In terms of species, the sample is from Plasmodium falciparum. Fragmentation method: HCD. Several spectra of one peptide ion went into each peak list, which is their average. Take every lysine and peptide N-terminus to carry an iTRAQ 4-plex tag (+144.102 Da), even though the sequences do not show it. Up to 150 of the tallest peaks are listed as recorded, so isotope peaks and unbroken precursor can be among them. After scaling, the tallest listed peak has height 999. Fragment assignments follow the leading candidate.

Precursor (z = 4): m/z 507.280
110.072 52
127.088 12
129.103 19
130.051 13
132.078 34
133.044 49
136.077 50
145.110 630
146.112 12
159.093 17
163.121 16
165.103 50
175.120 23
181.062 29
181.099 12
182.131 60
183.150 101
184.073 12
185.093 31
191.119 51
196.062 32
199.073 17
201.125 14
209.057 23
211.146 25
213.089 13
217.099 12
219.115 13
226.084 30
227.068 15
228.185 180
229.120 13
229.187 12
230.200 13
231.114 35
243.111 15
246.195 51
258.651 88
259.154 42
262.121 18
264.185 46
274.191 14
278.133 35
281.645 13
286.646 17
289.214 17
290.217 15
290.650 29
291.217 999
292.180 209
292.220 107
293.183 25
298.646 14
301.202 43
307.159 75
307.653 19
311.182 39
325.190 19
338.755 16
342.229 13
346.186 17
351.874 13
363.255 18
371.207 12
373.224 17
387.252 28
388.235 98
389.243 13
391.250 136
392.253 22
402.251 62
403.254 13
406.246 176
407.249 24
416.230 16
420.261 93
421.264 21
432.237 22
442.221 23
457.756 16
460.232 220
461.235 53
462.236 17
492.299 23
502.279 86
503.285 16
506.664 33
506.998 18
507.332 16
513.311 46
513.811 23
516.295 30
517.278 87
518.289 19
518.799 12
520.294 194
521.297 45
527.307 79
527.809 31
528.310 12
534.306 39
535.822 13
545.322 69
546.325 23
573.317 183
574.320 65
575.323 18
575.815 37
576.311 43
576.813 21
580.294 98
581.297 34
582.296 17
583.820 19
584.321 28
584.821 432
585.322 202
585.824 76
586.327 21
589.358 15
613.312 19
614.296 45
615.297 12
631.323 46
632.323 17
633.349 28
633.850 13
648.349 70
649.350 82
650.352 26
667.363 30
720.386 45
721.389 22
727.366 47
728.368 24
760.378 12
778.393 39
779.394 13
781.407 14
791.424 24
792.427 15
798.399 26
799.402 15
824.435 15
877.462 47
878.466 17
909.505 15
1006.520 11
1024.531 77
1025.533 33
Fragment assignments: 291.217 is y1 +K, 406.246 is y2 +D, 534.306 is y3 +Q, 648.349 is y4 +N, 292.180 is b1 +F, 391.250 is b2 +V, 520.294 is b3 +E, 667.363 is b4 +F, 781.407 is b5 +N, 527.307 is b6^2 +K, 584.821 is b7^2 +D, 633.349 is b8^2 +P, 274.191 is y1-17, 388.235 is y2-18, 516.295 is y3-18, 517.278 is y3-17, 258.651 is y3-18^2, 631.323 is y4-17, 502.279 is b3-18, 649.350 is b4-18, 518.799 is b6-17^2, 575.815 is b7-18^2, 576.311 is b7-17^2, 264.185 is a1, 363.255 is a2, 492.299 is a3, 183.150 is internal-PL-28, 185.093 is internal-DP-28, 201.125 is internal-VE-28, 211.146 is internal-PL, 213.089 is internal-DP, 229.120 is internal-VE, 243.111 is internal-NQ, 262.121 is internal-FN, 325.190 is internal-PLN, 387.252 is internal-NK, 145.110 is cleaved tag, 146.112 is cleaved tag M+1, 259.154 is y3-18^2 M+1, 292.220 is y1 M+1, 293.183 is b1 M+1, 389.243 is y2-18 M+1, 392.253 is b2 M+1, 407.249 is y2 M+1, 503.285 is b3-18 M+1, 518.289 is y3-17 M+1, 521.297 is b3 M+1, 527.809 is b6^2 M+1, 528.310 is b6^2 M+2, 576.813 is b7-17^2 M+1, 585.322 is b7^2 M+1, 585.824 is b7^2 M+2, 586.327 is b7^2 M+3, 632.323 is y4-17 M+1, 633.850 is b8^2 M+1, 650.352 is b4-18 M+1
Candidates:
1. FVEFNKDPLNQDK - 99%
Modifications: only the fixed ones; Formula: C84[13C]9H144N21[15N]3O26; Order taken from the database: none